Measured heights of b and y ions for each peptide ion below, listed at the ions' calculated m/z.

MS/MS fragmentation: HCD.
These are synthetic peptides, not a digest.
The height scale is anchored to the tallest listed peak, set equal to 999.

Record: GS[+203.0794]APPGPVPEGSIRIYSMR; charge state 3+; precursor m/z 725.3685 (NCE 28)
```
{175.119, 86} <y1>
{541.792, 57} <y9++>
{654.840, 114} <y11++>
{752.901, 86} <y13++>
{781.411, 114} <y14++>
{829.938, 742} <y15++>
{878.464, 999} <y16++>
{913.983, 86} <y17++>
{1082.578, 86} <y9>
```

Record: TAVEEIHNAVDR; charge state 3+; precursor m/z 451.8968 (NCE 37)
```
{173.092, 739} <b2>
{175.119, 739} <y1>
{272.160, 30} <b3>
{290.146, 100} <y2>
{356.180, 949} <y6++>
{389.214, 130} <y3>
{401.203, 20} <b4>
{412.722, 170} <y7++>
{460.251, 390} <y4>
{477.244, 50} <y8++>
{541.765, 140} <y9++>
{574.294, 999} <y5>
{591.299, 60} <y10++>
{711.353, 759} <y6>
{824.437, 200} <y7>
{953.480, 160} <y8>
{1082.522, 90} <y9>
```

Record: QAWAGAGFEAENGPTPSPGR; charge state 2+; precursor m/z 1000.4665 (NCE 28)
```
{175.119, 75} <y1>
{200.103, 300} <b2>
{329.193, 699} <y3>
{386.182, 824} <b3>
{457.219, 350} <b4>
{513.278, 999} <y5>
{585.278, 125} <b6>
{711.378, 250} <y7>
{768.400, 524} <y8>
{772.360, 275} <y16++>
{882.443, 450} <y9>
{900.919, 500} <y18++>
{1011.485, 325} <y10>
{1082.522, 599} <y11>
{1211.565, 524} <y12>
{1358.634, 100} <y13>
{1415.655, 824} <y14>
{1486.692, 75} <y15>
{1487.655, 75} <b15>
{1543.714, 524} <y16>
{1614.751, 250} <y17>
```

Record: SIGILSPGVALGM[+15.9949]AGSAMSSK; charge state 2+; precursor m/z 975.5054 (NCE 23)
```
{201.123, 30} <b2>
{234.145, 30} <y2>
{258.145, 120} <b3>
{321.177, 120} <y3>
{371.229, 320} <b4>
{452.217, 60} <y4>
{484.313, 240} <b5>
{523.254, 60} <y5>
{571.345, 310} <b6>
{667.308, 70} <y7>
{690.336, 390} <y15++>
{733.853, 260} <y16++>
{738.345, 30} <y8>
{790.395, 150} <y17++>
{824.488, 190} <b9>
{846.937, 30} <y18++>
{875.447, 200} <y19++>
{885.380, 20} <y9>
{895.525, 100} <b10>
{942.402, 270} <y10>
{1008.609, 110} <b11>
{1055.486, 170} <y11>
{1126.523, 410} <y12>
{1225.592, 30} <y13>
{1282.613, 30} <y14>
{1379.666, 999} <y15>
{1466.698, 420} <y16>
{1579.782, 120} <y17>
```

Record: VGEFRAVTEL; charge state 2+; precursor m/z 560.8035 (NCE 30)
```
{132.102, 591} <y1>
{157.097, 336} <b2>
{261.145, 184} <y2>
{286.140, 204} <b3>
{362.192, 224} <y3>
{430.735, 133} <b8++>
{495.256, 153} <b9++>
{589.309, 112} <b5>
{660.346, 377} <b6>
{688.399, 184} <y6>
{759.415, 999} <b7>
{835.467, 336} <y7>
{860.462, 846} <b8>
{964.510, 296} <y8>
{989.505, 979} <b9>
{1021.531, 826} <y9>
```

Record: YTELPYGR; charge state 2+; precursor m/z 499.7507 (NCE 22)
```
{232.140, 10} <y2>
{246.632, 50} <y4++>
{265.118, 380} <b2>
{367.695, 10} <y6++>
{394.161, 280} <b3>
{395.204, 20} <y3>
{418.219, 40} <y7++>
{492.257, 999} <y4>
{507.245, 160} <b4>
{605.341, 250} <y5>
{734.383, 549} <y6>
{835.431, 130} <y7>
```

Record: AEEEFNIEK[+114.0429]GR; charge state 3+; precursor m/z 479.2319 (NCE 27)
```
{175.119, 50} <y1>
{201.087, 609} <b2>
{232.140, 310} <y2>
{237.643, 20} <y3++>
{302.164, 30} <y4++>
{330.130, 70} <b3>
{358.706, 120} <y5++>
{415.728, 80} <y6++>
{459.172, 90} <b4>
{474.278, 509} <y3>
{489.262, 220} <y7++>
{553.783, 70} <y8++>
{603.321, 999} <y4>
{606.241, 50} <b5>
{618.304, 130} <y9++>
{682.826, 30} <y10++>
{716.405, 270} <y5>
{720.284, 80} <b6>
{830.448, 200} <y6>
{833.368, 20} <b7>
{977.516, 110} <y7>
{1106.559, 10} <y8>
```

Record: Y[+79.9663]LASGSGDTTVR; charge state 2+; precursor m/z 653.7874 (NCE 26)
```
{175.119, 60} <y1>
{274.187, 30} <y2>
{357.121, 759} <b2>
{375.235, 40} <y3>
{396.696, 10} <y8++>
{428.158, 280} <b3>
{440.212, 30} <y9++>
{475.731, 110} <y10++>
{476.283, 80} <y4>
{515.190, 100} <b4>
{532.273, 40} <y11++>
{572.212, 30} <b5>
{591.310, 30} <y5>
{648.331, 200} <y6>
{659.244, 20} <b6>
{735.363, 190} <y7>
{792.385, 639} <y8>
{879.417, 999} <y9>
{950.454, 819} <y10>
```

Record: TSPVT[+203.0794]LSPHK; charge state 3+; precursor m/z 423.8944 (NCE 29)
```
{147.113, 320} <y1>
{189.087, 999} <b2>
{284.172, 260} <y2>
{286.140, 40} <b3>
{381.224, 819} <y3>
{385.208, 90} <b4>
{468.257, 599} <y4>
{581.341, 480} <y5>
```

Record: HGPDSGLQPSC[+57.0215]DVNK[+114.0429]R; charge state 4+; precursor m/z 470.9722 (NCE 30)
```
{175.119, 80} <y1>
{195.088, 40} <b2>
{276.114, 10} <b6++>
{332.656, 40} <b7++>
{363.842, 30} <y8+++>
{407.167, 50} <b4>
{417.257, 60} <y2>
{453.217, 70} <y6++>
{488.728, 40} <b10++>
{494.199, 30} <b5>
{496.733, 80} <y7++>
{531.300, 230} <y3>
{545.259, 999} <y8++>
{551.221, 939} <b6>
{630.368, 140} <y4>
{664.305, 370} <b7>
{745.395, 150} <y5>
{792.363, 60} <b8>
{905.426, 160} <y6>
{976.448, 20} <b10>
{992.458, 240} <y7>
```

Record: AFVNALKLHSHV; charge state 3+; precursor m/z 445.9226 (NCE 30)
```
{118.086, 170} <y1>
{219.113, 500} <b2>
{255.145, 260} <y2>
{318.181, 40} <b3>
{342.177, 220} <y3>
{360.711, 50} <y6++>
{417.253, 100} <y7++>
{452.772, 220} <y8++>
{479.236, 170} <y4>
{509.793, 999} <y9++>
{559.327, 849} <y10++>
{592.320, 260} <y5>
{632.862, 220} <y11++>
{720.415, 310} <y6>
{833.499, 180} <y7>
{904.536, 130} <y8>
{1018.579, 90} <y9>
```